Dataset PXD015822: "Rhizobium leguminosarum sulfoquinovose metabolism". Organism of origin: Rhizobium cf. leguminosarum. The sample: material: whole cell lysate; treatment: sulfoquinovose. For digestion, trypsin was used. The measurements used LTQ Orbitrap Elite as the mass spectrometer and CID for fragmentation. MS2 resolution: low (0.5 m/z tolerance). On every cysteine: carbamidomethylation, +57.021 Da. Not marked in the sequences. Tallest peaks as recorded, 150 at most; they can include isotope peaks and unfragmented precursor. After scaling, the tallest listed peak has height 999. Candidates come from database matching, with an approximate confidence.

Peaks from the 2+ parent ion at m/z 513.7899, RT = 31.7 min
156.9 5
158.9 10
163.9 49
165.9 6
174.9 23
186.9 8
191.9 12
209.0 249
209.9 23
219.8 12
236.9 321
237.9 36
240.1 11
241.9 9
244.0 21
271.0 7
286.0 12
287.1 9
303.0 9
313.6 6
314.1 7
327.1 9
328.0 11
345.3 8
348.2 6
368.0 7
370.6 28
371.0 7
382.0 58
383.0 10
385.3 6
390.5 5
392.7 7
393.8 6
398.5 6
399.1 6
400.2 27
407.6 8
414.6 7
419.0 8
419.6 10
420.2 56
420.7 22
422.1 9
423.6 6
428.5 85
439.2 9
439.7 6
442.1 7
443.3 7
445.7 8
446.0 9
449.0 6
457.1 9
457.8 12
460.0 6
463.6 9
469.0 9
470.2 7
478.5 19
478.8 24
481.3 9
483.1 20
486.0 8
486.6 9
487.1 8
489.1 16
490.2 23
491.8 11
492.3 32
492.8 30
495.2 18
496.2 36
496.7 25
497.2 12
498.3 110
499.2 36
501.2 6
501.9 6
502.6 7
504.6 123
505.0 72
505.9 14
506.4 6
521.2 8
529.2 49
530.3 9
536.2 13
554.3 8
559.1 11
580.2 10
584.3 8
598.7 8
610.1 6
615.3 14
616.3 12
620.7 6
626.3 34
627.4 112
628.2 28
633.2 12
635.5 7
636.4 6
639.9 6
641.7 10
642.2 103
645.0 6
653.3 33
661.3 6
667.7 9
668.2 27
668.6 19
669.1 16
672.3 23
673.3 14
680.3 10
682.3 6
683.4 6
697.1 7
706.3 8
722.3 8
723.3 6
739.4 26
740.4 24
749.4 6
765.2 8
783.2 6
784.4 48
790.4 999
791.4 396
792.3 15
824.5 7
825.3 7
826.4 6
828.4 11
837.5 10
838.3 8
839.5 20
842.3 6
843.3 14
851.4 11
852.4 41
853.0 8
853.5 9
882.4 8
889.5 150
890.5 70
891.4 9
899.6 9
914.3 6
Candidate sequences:
- HVYEPLIR (0.50)
- HVYEPIIR (0.50)
The I/L forms fit the peaks equally well.
Neutral mass: 1025.565 Da
Peaks accounted for under the best match:
209.0	a2
236.9	b2
400.2	b3
498.3	y4
499.2	y4 M+1
504.6	precursor-H2O++
529.2	b4
530.3	b4 M+1
626.3	b5
627.4	y5
628.2	y5 M+1
739.4	b6
790.4	y6
791.4	y6 M+1
852.4	b7
889.5	y7
890.5	y7 M+1